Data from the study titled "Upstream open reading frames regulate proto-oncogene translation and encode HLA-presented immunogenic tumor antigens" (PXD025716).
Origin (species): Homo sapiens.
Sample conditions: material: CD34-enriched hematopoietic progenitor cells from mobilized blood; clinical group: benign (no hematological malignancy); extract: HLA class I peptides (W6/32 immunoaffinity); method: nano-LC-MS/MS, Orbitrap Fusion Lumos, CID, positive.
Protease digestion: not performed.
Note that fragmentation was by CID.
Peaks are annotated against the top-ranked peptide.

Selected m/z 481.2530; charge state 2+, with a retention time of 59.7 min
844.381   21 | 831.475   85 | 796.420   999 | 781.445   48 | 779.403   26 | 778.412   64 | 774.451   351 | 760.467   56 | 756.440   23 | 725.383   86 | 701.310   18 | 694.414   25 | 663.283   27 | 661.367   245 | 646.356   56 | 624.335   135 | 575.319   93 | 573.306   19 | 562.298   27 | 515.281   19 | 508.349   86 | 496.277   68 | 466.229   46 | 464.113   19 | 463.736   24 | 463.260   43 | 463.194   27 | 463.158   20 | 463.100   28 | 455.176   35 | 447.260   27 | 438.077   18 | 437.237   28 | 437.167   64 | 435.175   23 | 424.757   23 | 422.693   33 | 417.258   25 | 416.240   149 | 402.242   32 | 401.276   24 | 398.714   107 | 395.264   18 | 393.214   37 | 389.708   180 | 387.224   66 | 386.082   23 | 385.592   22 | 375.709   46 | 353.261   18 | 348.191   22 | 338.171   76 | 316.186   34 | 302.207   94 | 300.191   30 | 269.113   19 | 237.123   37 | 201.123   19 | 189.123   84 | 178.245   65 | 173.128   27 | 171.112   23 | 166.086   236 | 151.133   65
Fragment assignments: 166.086 = y1 | 237.123 = y2 | 338.171 = y3 | 466.229 = y4 | 496.277 = b5 | 624.335 = b6 | 725.383 = b7 | 796.420 = b8 | 778.412 = b8-H2O
Peptide call: LPADVQTAF
Certainty: 99%
Alternative assignments: n/a
Modifications: none; Elemental formula: C44H68N10O14; Monoisotopic mass: 960.4916 Da; Precursor mass error: -0.2 ppm; Intensity explained: 38%; Backbone bonds with an ion: 4 of 8; Neutral mass: 960.491 Da